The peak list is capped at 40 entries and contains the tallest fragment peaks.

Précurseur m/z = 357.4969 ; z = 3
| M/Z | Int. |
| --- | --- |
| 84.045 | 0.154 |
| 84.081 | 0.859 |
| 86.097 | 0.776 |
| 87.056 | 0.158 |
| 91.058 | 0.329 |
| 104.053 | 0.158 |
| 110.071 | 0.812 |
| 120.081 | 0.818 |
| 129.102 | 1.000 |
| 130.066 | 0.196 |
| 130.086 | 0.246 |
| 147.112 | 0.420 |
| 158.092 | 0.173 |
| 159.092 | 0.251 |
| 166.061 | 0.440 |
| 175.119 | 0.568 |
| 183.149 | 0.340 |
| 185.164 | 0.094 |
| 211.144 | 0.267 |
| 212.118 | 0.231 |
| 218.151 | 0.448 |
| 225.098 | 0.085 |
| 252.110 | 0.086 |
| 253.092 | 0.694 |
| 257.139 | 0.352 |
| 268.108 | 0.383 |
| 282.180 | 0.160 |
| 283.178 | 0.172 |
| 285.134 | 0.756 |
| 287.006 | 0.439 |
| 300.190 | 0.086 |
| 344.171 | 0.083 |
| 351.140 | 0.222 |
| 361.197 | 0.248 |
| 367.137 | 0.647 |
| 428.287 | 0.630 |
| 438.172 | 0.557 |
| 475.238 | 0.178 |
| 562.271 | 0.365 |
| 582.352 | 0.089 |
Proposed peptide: DHNAASNWR [confident, 99%]
PTMs: none; Molecular formula: C44H63N17O15; Precursor error: -0.1 ppm; Bonds covered: 7 of 8; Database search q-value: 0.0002; Taxon: Dreissena polymorpha
Peak annotations: 87.06 -> Imm-N | 110.07 -> Imm-H | 158.09 -> y1-NH3 | 159.09 -> Imm-W | 175.12 -> y1 | 225.10 -> a2 | 253.09 -> b2 | 344.17 -> y2-NH3 | 361.20 -> y2 | 367.14 -> b3 | 438.17 -> b4 | 475.24 -> y3 | 562.27 -> y4

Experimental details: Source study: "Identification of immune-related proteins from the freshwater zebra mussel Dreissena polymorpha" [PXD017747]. This sample is of Dreissena polymorpha origin. The digest was prepared with trypsin. MS/MS acquired on Q Exactive HF.